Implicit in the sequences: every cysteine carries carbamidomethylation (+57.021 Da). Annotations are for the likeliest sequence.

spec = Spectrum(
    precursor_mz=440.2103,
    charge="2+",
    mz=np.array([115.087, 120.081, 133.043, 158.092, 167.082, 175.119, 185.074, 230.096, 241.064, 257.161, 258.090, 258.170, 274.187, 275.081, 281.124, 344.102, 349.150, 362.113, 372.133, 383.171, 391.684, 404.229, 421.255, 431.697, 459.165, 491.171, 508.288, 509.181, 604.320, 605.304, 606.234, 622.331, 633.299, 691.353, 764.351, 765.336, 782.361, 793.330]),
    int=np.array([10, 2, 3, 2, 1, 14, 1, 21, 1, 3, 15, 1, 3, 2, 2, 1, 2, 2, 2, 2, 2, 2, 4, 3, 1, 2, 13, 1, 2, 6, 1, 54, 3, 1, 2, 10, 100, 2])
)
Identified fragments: {"Imm-F": 120.081, "Imm-C(cam)": 133.043, "y1-NH3": 158.092, "y1": 175.119, "a2": 230.096, "y2-NH3": 257.161, "b2": 258.090, "y2": 274.187, "int CN": 275.081, "int CNS-H2O": 344.102, "int NSF": 349.150, "int CNS": 362.113, "b3": 372.133, "y6-NH3^2": 383.171, "y6^2": 391.684, "y3-NH3": 404.229, "y3": 421.255, "p-NH3^2": 431.697, "b4": 459.165, "y4": 508.288, "int CNSF": 509.181, "y5-H2O": 604.320, "y5-NH3": 605.304, "b5": 606.234, "y5": 622.331, "y6-H2O": 764.351, "y6-NH3": 765.336, "y6": 782.361}
Best hit: PCNSFVR
Confidence: 0.99
Molecular formula: C37H58N12O11S
Calculated monoisotopic mass: 878.4069 Da
Explained intensity: 92%
Peptide ends: one end was not made by the enzyme
Order not shown by the fragments: none

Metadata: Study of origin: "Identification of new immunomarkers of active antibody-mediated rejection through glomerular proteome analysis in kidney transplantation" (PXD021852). The sample was obtained from Homo sapiens. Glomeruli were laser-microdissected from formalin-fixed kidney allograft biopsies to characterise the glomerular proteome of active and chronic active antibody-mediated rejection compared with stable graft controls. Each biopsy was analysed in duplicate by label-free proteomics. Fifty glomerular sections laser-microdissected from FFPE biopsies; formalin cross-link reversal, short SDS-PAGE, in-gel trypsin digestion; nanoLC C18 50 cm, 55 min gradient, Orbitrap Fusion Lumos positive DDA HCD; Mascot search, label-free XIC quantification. Sample details: material: laser-microdissected glomeruli from FFPE kidney allograft biopsy. For digestion, trypsin was used. Which instrument? Orbitrap Fusion Lumos.